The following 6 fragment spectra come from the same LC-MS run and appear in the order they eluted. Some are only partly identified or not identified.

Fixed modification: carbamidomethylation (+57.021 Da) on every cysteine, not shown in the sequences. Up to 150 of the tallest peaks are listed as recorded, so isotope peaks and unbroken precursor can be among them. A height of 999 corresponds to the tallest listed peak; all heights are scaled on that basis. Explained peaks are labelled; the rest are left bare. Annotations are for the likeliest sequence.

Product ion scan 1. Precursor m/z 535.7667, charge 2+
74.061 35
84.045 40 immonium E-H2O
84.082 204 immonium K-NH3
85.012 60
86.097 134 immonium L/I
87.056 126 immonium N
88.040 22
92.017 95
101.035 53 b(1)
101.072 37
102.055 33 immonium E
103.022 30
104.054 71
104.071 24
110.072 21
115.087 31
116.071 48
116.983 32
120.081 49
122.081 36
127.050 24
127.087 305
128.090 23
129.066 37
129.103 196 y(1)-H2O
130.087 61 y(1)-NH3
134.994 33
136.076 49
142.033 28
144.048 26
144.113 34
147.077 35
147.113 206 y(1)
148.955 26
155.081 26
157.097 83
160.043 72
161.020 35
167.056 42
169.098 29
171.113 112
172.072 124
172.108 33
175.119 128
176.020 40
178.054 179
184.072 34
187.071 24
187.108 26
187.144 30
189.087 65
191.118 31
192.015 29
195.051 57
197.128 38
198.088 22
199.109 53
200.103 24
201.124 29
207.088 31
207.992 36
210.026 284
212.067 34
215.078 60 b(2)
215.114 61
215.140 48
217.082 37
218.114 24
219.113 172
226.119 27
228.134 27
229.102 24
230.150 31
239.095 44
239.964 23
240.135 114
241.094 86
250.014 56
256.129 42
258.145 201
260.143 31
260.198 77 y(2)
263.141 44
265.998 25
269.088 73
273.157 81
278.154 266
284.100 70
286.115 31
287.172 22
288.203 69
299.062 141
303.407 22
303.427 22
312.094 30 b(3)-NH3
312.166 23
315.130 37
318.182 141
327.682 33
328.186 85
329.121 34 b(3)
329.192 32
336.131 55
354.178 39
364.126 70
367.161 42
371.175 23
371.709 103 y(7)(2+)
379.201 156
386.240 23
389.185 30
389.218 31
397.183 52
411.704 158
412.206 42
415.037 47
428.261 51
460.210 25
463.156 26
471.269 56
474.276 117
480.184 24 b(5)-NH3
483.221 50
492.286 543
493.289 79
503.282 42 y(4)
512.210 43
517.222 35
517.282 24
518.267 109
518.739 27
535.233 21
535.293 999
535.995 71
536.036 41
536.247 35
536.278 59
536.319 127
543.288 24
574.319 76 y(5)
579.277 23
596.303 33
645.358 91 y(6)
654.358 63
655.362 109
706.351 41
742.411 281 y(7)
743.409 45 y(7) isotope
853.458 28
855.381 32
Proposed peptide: [Carbamyl]-GNNPAANELK, less likely
Measured neutral mass: 1069.519 Da

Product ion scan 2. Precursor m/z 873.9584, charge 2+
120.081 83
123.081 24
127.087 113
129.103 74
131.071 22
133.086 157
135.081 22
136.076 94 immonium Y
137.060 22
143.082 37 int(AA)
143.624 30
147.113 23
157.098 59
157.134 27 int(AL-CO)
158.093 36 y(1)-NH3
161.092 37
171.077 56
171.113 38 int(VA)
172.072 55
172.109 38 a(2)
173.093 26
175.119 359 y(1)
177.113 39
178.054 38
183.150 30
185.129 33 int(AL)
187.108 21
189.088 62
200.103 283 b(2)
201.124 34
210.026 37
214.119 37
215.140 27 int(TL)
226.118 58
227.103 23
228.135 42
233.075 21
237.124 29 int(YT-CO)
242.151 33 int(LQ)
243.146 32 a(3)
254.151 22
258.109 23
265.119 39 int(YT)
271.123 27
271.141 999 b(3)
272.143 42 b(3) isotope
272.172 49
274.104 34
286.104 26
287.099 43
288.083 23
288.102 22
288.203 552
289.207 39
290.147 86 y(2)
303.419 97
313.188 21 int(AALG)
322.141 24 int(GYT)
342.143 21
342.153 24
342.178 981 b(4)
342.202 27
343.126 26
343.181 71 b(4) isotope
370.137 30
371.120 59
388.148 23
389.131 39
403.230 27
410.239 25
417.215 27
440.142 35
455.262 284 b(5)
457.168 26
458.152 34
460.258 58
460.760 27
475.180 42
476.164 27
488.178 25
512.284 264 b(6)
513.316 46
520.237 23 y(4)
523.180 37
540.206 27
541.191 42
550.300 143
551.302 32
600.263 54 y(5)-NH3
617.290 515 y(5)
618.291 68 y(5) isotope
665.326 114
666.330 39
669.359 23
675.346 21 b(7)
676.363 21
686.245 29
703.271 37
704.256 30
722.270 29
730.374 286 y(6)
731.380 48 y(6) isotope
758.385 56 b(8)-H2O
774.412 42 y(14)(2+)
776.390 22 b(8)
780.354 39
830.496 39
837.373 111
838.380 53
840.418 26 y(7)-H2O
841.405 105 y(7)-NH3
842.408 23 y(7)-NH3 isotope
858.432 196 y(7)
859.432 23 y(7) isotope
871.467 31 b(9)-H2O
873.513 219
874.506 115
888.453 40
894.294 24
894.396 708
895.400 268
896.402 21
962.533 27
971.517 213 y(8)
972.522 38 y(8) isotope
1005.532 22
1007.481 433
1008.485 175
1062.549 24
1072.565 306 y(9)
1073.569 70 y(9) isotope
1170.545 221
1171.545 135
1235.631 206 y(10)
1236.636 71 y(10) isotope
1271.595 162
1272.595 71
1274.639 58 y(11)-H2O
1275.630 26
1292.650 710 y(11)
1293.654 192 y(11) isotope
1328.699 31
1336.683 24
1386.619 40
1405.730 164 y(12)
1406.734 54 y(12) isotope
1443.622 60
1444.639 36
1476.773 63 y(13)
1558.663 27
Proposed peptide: [Carbamyl]-GVAALGYTLQLPTEDR, highly likely
Measured neutral mass: 1745.902 Da

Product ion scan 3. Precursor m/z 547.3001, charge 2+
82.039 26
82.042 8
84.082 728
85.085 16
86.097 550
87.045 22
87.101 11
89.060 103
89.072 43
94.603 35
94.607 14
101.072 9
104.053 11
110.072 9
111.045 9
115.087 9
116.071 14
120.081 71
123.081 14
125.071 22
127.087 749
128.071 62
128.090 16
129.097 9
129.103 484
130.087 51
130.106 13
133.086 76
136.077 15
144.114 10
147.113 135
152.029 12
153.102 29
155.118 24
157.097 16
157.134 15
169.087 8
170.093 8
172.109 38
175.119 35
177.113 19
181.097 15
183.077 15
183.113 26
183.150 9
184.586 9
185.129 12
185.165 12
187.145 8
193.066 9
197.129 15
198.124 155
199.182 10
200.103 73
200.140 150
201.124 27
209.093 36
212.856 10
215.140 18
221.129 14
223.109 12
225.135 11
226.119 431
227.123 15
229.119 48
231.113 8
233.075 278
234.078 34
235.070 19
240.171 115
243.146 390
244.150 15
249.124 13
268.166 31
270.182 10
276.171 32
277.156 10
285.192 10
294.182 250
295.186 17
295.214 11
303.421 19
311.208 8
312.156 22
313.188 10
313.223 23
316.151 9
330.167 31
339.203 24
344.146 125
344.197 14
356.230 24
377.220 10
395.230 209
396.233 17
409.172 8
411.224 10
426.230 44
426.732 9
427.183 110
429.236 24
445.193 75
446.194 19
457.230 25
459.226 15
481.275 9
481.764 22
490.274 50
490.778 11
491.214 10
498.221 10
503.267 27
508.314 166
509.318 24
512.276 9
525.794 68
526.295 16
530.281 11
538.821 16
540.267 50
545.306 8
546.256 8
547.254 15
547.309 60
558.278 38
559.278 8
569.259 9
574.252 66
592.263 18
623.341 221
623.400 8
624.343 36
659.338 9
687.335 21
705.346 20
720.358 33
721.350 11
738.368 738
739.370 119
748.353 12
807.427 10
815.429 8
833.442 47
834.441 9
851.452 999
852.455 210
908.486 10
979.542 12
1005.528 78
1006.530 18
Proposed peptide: unidentified
Measured neutral mass: 1092.586 Da

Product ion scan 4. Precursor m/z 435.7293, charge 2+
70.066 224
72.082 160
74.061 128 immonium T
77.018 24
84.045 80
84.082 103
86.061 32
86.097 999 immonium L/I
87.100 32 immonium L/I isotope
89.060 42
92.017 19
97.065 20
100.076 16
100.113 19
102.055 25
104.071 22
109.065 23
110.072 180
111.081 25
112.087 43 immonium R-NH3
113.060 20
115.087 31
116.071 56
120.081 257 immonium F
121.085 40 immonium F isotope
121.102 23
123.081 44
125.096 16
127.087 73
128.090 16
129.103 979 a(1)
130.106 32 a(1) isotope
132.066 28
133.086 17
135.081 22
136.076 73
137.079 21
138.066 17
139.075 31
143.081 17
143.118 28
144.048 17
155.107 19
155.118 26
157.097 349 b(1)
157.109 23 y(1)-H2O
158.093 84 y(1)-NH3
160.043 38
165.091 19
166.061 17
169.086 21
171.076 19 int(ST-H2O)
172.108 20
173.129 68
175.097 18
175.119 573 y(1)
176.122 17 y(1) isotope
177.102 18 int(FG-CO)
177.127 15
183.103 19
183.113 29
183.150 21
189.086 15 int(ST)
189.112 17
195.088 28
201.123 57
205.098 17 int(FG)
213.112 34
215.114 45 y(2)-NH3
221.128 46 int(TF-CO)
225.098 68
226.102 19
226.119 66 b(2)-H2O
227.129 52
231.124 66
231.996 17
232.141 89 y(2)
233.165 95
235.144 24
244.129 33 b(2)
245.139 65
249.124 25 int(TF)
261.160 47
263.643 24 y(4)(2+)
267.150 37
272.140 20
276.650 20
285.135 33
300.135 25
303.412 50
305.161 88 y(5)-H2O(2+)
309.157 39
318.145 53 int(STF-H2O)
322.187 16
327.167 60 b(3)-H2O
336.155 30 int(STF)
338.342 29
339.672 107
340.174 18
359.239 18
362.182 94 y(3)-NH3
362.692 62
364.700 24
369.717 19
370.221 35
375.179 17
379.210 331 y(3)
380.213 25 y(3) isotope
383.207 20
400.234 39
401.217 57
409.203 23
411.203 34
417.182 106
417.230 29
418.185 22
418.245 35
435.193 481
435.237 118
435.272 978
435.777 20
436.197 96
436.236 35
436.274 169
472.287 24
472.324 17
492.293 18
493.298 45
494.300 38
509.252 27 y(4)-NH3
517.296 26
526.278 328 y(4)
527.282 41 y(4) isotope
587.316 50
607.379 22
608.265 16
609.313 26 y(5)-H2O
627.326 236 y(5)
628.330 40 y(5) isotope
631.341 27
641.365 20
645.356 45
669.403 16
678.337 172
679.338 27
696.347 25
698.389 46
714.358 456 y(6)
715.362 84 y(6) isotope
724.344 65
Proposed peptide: [Carbamyl]-LSTFFGR, highly likely
Measured neutral mass: 869.444 Da

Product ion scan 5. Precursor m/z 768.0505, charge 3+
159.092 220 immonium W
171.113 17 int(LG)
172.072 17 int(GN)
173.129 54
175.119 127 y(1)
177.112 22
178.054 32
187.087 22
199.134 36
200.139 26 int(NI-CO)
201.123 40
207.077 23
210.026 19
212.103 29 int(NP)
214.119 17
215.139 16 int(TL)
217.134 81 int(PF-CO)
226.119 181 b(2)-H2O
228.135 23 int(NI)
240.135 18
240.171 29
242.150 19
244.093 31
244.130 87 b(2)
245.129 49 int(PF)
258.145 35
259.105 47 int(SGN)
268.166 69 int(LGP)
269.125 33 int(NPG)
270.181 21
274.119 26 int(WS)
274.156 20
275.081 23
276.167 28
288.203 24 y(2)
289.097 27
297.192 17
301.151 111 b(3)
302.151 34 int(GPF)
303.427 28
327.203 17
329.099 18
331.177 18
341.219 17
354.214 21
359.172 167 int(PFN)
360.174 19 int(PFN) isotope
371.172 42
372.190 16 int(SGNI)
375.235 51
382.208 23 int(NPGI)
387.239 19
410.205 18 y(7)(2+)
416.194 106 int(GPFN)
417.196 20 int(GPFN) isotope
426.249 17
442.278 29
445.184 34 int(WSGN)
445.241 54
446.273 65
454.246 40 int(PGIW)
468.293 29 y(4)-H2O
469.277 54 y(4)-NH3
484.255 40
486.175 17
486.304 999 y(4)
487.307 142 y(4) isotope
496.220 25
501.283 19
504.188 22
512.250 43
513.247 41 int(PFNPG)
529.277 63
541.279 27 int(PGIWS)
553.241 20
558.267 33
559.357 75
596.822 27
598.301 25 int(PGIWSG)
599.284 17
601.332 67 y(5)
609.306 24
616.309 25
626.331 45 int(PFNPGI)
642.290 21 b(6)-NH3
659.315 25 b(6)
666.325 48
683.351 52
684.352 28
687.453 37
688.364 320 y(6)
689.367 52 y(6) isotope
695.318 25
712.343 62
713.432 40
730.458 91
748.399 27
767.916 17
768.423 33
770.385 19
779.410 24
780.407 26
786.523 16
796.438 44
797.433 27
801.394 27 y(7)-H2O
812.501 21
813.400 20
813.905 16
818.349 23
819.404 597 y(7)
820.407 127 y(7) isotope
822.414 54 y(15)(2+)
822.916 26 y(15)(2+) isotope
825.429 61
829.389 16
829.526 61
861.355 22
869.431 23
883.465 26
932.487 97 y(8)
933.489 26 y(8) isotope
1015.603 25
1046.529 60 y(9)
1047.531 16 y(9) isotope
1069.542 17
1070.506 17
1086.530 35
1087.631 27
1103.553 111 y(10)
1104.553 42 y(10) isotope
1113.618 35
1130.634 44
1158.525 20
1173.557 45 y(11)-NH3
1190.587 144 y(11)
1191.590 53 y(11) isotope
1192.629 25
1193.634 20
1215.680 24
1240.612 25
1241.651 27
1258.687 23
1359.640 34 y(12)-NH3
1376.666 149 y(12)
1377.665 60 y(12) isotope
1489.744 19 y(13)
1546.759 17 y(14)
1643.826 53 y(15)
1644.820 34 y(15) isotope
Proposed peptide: [Carbamyl]-SLGPFNPGIWSGNIMSDPTLR, highly likely
Measured neutral mass: 2301.130 Da

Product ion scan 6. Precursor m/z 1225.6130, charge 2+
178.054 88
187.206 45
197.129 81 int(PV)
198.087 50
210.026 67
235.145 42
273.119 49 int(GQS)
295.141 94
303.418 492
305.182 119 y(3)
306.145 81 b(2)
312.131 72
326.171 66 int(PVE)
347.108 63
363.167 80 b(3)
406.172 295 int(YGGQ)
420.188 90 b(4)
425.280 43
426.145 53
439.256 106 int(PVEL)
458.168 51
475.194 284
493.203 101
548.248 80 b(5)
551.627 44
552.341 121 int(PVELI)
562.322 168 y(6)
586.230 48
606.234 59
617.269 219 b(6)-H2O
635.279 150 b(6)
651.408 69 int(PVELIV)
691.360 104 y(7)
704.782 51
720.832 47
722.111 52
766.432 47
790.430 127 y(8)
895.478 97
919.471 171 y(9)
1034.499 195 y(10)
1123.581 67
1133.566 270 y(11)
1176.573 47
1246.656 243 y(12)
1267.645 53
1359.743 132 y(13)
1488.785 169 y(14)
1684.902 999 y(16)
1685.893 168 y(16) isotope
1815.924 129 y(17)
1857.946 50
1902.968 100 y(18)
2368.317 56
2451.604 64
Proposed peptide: [Carbamyl]-VYGGQSMPVELIVDEVESGLTGK, highly likely
Measured neutral mass: 2449.211 Da

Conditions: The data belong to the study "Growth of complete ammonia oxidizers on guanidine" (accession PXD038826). The sample comes from Candidatus Nitrospira inopinata. The protein sample was treated with trypsin for digestion. How were the spectra acquired? On Q Exactive HF, using HCD.